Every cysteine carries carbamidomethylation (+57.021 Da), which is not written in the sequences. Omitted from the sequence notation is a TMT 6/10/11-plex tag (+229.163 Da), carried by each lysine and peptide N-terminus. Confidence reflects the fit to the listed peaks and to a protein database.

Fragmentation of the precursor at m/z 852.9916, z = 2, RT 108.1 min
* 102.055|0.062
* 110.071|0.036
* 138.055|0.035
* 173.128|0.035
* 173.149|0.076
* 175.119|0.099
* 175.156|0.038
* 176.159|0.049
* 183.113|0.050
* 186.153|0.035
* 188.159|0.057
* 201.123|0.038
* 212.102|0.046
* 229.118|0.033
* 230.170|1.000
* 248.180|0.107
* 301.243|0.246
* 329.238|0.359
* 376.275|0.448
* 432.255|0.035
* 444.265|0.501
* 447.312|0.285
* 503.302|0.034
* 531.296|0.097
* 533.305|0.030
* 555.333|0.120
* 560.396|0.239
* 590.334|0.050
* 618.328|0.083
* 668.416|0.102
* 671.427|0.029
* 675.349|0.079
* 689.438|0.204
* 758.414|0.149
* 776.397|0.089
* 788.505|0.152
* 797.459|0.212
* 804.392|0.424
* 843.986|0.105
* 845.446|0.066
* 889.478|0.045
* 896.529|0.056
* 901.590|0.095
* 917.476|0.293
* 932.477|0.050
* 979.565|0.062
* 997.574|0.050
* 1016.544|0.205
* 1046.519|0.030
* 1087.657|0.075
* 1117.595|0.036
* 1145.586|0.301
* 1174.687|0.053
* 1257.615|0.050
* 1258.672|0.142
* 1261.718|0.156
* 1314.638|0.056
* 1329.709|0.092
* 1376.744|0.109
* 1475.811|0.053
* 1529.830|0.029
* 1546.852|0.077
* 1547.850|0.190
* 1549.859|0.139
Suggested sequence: VDSSGEIVELAK - 0.99
Modifications: only the fixed ones; Calculated mass: 1703.9711 Da
Peak assignments:
376.275: y1+
447.312: y2+
560.396: y3+
689.438: y4+
788.505: y5+
901.590: y6+
1087.657: y8+
1174.687: y9+
1261.718: y10+
1376.744: y11+
329.238: b1+
444.265: b2+
531.296: b3+
618.328: b4+
675.349: b5+
804.392: b6+
917.476: b7+
1016.544: b8+
1145.586: b9+
1258.672: b10+
1329.709: b11+
671.427: y4-H2O+
301.243: a1+
503.302: a3+
590.334: a4+
776.397: a6+
889.478: a7+
1117.595: a9+
843.986: precursor-H2O++
201.123: int(VE-CO)
229.118: int(VE)
102.055: Imm-E
230.170: whole tag

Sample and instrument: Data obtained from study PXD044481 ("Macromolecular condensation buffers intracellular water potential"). The sample derives from Mus musculus. Sample conditions: material: primary lung fibroblasts; tmt channels: control, hypoosmotic, hyperosmotic, low temperature, high temperature (duplicates) mixed in one run. Enzyme used for proteolysis: trypsin. MS instrument: Q Exactive | fragmentation: HCD.